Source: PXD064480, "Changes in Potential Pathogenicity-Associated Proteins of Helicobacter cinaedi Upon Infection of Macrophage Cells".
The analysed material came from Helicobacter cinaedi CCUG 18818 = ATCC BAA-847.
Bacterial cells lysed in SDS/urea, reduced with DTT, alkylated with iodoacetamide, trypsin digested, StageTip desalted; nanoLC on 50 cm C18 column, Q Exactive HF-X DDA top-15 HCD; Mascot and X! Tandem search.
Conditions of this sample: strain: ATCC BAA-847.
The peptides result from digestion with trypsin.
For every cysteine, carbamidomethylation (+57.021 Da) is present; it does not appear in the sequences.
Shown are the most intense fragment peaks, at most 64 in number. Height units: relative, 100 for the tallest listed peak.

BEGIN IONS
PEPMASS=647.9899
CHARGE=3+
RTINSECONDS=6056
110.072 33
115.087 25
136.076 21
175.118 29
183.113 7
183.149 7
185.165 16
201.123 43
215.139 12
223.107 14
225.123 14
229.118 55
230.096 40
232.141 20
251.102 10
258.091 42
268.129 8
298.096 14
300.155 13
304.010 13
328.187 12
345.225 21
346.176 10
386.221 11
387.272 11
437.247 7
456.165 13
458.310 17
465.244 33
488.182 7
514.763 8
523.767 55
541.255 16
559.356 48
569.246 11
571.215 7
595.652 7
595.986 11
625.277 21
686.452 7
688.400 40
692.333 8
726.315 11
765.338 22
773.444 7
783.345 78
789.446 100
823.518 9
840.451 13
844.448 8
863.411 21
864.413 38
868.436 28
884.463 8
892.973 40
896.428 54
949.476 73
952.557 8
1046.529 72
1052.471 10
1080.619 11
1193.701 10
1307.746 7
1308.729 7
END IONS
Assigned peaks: 175.118 (y1 +R), 232.141 (y2 +G), 345.225 (y3 +L), 458.310 (y4 +L), 559.356 (y5 +T), 688.400 (y6 +E), 789.446 (y7 +T), 949.476 (y8 +C), 1046.529 (y9 +P), 523.767 (y9(2+)), 229.118 (b2 +DL), 328.187 (b3 +V), 465.244 (b4 +H), 625.277 (b5 +C), 726.315 (b6 +T), 783.345 (b7 +G), 896.428 (b8 +I), 386.221 (y7-18(2+)), 514.763 (y9-18(2+)), 765.338 (b7-18), 201.123 (a2), 437.247 (a4), 868.436 (a8), 215.139 (internal-TL), 230.096 (internal-PC-28), 258.091 (internal-PC), 298.096 (internal-HC), 456.165 (internal-HCTG), 488.182 (internal-PCTE), 110.072 (imm H)
Hits:
- DLVHCTGIPCTETLLGR [99%]
Modifications: only the fixed ones; Chemical formula: C81H136N24O27S2; Calculated monoisotopic mass: 1940.9448 Da; Error: +1.6 ppm; Intensity explained: 70%; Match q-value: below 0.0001; Observed mass: 1940.948 Da; Order not shown by the fragments: D1-L2
Probable co-eluting peptide: VEVISYIPGEGHNLQEHSIVLVR (4+), giving 387.272 (y3), 686.452 (y6), 823.518 (y7), 952.557 (y8), 1080.619 (y9), 1193.701 (y10), 1307.746 (y11)